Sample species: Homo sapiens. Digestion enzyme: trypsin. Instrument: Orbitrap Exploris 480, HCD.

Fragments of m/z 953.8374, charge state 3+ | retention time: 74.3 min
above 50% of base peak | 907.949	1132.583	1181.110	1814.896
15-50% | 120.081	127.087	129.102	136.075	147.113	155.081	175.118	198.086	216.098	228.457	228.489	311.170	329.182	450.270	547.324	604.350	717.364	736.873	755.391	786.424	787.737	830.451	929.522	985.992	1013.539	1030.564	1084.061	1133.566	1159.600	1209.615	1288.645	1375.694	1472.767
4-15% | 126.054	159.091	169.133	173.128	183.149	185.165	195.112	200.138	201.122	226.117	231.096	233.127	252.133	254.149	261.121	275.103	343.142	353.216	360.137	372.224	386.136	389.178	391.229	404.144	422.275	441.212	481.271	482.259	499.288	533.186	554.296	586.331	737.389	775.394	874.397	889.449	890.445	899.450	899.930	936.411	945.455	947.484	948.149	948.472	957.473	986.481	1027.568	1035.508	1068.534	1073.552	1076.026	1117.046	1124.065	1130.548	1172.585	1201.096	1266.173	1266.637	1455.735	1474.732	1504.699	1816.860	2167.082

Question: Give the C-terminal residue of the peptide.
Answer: Lysine, K.

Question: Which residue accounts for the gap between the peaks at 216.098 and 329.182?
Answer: A residue mass of 113.084, that of leucine or isoleucine (L/I), matches the observed gap of 113.084.

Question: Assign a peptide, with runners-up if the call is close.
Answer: QSLLGPPPVGVPMNPSQFNLSGRNPQK (confidence 0.99)

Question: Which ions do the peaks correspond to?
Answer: 1181.110 y22(2+), 1132.583 y21(2+), 1814.896 y16, 907.949 y16(2+), 329.182 b3, 1209.615 y23(2+), 216.098 b2, 1084.061 y20(2+), 1472.767 y13, 311.170 b3-H2O, 1375.694 y12, 129.102 y1-H2O, 155.081 GP internal, 450.270 PPVGV internal, 547.324 PPPVGV internal, 120.081 F immonium, 127.087 GP-CO internal, 736.873 y13(2+), 786.424 y7, 1013.539 y9, 985.992 y18(2+), 198.086 b2-H2O, 929.522 b10-NH3, 147.113 y1, 201.122 SL internal, 948.149 p-NH3(3+), 353.216 PVGV internal, 1124.065 y21-NH3(2+), 482.259 b5-NH3, 195.112 PP internal, 957.473 y17(2+), 173.128 SL-CO internal, 899.450 y16-NH3(2+), 1172.585 y22-NH3(2+), 481.271 b5-H2O, 2167.082 y20, 254.149 PVG internal, 226.117 PQ internal, 372.224 y3, 499.288 b5, 252.133 GPP internal, 1455.735 y13-NH3, 343.142 PMN internal, 1266.173 y24(2+), 948.472 y17-H2O(2+), 1201.096 y23-NH3(2+)

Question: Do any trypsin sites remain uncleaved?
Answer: Total missed: 1 (after R23).

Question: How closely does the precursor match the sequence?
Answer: Against the calculated m/z of 953.8360, the error is +1.5 ppm.

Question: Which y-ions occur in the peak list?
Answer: y1, y3, y7, y9, y12, y13, y16, y17, y18, y20, y21, y22, y23 and y24.